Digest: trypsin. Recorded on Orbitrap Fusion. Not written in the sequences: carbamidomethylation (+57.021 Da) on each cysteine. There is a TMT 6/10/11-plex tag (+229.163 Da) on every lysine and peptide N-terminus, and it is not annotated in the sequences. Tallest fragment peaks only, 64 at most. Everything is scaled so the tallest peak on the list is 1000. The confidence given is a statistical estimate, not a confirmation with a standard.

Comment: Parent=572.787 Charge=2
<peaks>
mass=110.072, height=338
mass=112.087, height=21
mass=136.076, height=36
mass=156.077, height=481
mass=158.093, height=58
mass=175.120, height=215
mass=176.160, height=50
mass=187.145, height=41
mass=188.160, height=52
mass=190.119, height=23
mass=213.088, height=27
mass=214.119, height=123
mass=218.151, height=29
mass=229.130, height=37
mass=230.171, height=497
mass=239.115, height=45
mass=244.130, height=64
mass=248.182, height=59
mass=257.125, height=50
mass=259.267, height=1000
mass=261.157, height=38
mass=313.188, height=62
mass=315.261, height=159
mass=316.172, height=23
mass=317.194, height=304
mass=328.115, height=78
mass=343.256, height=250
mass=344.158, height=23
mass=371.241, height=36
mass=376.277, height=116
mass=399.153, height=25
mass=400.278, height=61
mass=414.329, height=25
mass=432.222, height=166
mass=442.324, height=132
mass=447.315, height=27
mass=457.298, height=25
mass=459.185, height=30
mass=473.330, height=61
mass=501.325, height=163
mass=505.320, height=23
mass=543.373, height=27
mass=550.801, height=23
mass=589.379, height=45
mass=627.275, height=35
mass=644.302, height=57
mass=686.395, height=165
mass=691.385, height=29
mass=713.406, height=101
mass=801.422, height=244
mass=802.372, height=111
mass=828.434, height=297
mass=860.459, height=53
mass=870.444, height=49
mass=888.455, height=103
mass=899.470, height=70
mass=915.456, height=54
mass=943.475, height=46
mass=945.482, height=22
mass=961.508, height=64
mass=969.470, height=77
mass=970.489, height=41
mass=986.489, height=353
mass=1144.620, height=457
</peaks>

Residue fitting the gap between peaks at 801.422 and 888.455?
The spacing of 87.033 matches serine (S), whose residue mass is 87.032.

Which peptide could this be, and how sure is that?
LVEN(deam)N(deam)STH - 98%

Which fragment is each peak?
156.077 = y1+ | 257.125 = y2+ | 344.158 = y3+ | 459.185 = y4+ | 343.256 = b1+ | 442.324 = b2+ | 686.395 = b4+ | 801.422 = b5+ | 888.455 = b6+ | 239.115 = y2-H2O+ | 870.444 = b6-H2O+ | 315.261 = a1+ | 414.329 = a2+ | 543.373 = a3+ | 860.459 = a6+ | 110.072 = Imm-H | 230.171 = cleaved tag

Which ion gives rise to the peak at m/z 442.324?
m/z 442.324: b2+, the first 2 residues (LV), charge 1+.

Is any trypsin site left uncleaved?
No missed sites.

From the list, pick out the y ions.
y1, y2, y3 and y4.

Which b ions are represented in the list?
b1, b2, b4, b5 and b6.